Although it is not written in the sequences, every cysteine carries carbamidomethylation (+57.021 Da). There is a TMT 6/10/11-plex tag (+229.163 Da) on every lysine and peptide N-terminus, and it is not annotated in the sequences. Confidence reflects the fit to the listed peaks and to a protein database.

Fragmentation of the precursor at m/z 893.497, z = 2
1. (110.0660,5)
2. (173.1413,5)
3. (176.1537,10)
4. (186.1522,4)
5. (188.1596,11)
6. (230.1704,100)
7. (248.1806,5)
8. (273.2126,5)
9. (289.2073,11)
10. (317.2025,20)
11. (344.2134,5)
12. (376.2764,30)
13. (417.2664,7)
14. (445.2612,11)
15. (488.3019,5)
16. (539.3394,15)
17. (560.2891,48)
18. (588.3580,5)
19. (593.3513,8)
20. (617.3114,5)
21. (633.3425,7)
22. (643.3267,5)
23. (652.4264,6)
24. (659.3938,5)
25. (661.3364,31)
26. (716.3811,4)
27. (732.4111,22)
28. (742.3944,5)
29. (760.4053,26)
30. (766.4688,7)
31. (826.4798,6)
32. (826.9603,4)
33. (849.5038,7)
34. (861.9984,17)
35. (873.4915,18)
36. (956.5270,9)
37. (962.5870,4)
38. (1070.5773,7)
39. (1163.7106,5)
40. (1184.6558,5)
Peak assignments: 376.2764: y1 +K | 539.3394: y2 +Y | 652.4264: y3 +L | 766.4688: y4 +N | 317.2025: b1 +S | 445.2612: b2 +Q | 560.2891: b3 +D | 661.3364: b4 +T | 760.4053: b5 +V | 873.4915: b6 +L | 849.5038: y5-CH4SO | 962.5870: y6-CH4SO | 643.3267: b4-H2O | 742.3944: b5-H2O | 956.5270: b7-CH4SO | 1070.5773: b8-CH4SO | 289.2073: a1 | 417.2664: a2 | 633.3425: a4 | 732.4111: a5 | 230.1704: whole tag
Ranking:
- SQDTVLM(ox)NLYK: 0.99
PTMs: oxidation on M7
Calculated mass: 1784.9748 Da
Explained intensity: 77%
Cleavages seen: 10 of 10
Protein match: Pre-rRNA-processing protein TSR1 homolog (TSR1, Q2NL82)
Residues: 761-771
Observed mass: 1784.979 Da
Order not shown by the fragments: none

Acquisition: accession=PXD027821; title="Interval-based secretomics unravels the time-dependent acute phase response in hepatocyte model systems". This one is from Homo sapiens. Sample details: material: secretome (cell culture supernatant). The digestion used trypsin. For these measurements the instrument was Q Exactive.